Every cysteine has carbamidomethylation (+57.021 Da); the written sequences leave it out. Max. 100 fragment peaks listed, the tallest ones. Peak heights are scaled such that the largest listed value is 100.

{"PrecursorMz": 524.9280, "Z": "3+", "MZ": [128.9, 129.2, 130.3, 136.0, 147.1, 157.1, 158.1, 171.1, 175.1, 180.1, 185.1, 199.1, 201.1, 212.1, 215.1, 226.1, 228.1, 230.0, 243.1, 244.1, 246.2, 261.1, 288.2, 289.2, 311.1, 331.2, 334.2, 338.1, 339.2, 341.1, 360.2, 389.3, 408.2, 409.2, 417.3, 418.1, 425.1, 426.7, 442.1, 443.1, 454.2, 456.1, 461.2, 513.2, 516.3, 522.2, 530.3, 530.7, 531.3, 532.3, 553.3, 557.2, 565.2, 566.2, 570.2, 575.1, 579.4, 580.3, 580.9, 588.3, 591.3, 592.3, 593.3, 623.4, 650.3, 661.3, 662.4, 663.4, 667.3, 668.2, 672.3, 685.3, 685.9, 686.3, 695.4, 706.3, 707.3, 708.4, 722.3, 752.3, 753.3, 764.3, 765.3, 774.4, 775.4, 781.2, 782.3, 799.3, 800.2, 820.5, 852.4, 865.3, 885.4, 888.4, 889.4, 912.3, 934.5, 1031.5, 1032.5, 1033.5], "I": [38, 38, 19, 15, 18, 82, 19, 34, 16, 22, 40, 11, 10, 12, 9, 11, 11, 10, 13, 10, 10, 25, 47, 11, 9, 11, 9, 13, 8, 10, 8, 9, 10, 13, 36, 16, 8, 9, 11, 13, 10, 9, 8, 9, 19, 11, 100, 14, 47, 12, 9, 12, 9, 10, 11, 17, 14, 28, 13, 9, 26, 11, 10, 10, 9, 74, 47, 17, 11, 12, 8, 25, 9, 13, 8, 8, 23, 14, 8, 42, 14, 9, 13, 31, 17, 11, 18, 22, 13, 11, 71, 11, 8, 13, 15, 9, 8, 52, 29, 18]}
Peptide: DPNDDKNIMLEIR (prob. 98%)
Modified residues: none
Chemical formula: C65H109N19O24S
Calculated monoisotopic mass: 1571.7614 Da
Precursor mass error: +0.5 ppm
Intensity explained: 32%
Species: Trichodesmium erythraeum
Order taken from the database: D1-D4
Peaks accounted for: 157.1: y1-H2O; 175.1: y1; 185.1: a2; 288.2: y2; 417.3: y3; 425.1: b4-NH3; 442.1: b4; 513.2: y4-NH3 or b9-H2O²⁺; 522.2: b9²⁺; 530.3: y4; 557.2: b5; 566.2: y9²⁺; 661.3: y5; 667.3: b6-H2O; 685.3: b6; 774.4: y6; 775.4: y6 13C; 799.3: b7; 800.2: b7 13C; 888.4: y7; 912.3: b8

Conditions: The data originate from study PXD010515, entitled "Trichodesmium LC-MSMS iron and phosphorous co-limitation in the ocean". The analysed material came from Trichodesmium erythraeum IMS101. Recorded for this sample: strain: IMS101. Enzyme: trypsin. Instrument = Orbitrap Fusion. Fragment m/z values are accurate only to about 0.5.